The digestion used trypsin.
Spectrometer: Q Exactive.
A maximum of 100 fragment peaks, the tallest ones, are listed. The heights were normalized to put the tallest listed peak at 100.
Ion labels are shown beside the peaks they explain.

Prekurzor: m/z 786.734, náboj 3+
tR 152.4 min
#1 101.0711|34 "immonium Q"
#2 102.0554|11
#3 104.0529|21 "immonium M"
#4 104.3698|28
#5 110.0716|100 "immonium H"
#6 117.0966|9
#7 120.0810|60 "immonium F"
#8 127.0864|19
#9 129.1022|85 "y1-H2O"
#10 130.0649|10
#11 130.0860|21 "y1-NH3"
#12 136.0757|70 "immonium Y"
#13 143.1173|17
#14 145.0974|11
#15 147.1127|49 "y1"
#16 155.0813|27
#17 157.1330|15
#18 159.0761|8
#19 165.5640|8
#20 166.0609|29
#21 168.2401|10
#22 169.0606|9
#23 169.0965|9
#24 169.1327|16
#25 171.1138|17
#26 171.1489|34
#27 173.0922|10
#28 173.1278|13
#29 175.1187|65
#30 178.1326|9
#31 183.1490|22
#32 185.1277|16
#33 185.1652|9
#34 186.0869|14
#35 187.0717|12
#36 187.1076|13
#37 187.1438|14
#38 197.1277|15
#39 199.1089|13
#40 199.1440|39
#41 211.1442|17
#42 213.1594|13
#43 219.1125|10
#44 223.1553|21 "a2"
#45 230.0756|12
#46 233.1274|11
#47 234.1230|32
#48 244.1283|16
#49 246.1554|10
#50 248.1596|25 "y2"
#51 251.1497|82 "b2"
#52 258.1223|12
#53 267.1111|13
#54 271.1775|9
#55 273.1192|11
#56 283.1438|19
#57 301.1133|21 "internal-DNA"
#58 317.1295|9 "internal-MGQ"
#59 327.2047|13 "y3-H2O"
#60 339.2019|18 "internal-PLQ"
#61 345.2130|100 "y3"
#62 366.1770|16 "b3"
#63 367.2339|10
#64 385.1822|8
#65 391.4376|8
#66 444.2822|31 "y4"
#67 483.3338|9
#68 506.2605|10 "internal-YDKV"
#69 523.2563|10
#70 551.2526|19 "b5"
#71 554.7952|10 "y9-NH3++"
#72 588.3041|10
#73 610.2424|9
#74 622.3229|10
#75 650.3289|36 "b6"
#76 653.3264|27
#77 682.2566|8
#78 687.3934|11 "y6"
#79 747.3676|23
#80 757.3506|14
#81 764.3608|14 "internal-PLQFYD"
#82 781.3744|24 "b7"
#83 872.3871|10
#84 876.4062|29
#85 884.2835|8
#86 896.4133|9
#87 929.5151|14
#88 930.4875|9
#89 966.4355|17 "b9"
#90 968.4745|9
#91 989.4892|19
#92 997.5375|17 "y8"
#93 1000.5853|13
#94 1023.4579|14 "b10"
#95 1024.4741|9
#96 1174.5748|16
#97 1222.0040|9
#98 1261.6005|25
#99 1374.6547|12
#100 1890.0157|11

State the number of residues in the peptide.
21 amino acid residues.

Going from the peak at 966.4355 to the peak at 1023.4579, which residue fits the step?
A residue mass of 57.0215, that of glycine (G), matches the observed gap of 57.0224.

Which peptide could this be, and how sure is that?
LHDNAVMGQGPLQFYDKVPTK, 0.99

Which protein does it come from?
2,3,4,5-tetrahydropyridine-2,6-dicarboxylate N-succinyltransferase (dapD, P0A4U9), residues 70 to 90.

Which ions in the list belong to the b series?
b2, b3, b5, b6, b7, b9 and b10.

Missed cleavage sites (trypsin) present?
Count: 1. Location: after K17.

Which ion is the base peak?
The peak at m/z 110.0716 is the ion immonium H, which here means the immonium ion of histidine.